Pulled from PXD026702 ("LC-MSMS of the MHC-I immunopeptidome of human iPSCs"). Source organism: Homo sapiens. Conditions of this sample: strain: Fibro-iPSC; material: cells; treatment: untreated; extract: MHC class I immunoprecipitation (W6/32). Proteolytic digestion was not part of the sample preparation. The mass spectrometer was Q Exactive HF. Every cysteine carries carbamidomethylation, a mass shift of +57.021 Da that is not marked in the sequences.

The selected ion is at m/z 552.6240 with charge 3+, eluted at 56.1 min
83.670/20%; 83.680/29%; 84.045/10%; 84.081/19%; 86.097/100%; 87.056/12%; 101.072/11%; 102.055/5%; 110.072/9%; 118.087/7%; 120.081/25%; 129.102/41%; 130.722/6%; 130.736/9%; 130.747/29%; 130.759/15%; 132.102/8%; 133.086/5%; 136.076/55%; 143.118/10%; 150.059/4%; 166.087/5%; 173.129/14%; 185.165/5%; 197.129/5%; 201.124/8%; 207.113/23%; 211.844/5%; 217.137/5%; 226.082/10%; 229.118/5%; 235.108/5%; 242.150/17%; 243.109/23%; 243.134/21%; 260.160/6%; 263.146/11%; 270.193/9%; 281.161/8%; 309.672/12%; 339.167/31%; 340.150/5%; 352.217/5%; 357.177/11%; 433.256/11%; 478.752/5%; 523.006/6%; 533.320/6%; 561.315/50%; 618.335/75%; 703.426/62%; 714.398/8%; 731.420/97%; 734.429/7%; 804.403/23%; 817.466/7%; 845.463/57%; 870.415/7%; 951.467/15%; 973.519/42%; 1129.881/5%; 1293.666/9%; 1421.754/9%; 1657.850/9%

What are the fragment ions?
150.06	y1
263.15	y2
561.32	y5
281.16	y5²⁺
804.40	y8
951.47	y9
1293.67	y12
1421.75	y13
235.11	b2
207.11	a2
84.08	imm K-NH3
86.10	imm L/I
120.08	imm F
136.08	imm Y

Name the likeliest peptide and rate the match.
YAKDVKFGADARALM
ID confidence: high

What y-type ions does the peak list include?
y1, y2, y5, y8, y9, y12 and y13.

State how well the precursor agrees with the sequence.
We calculate m/z 552.6240, so the error is 0.0 ppm.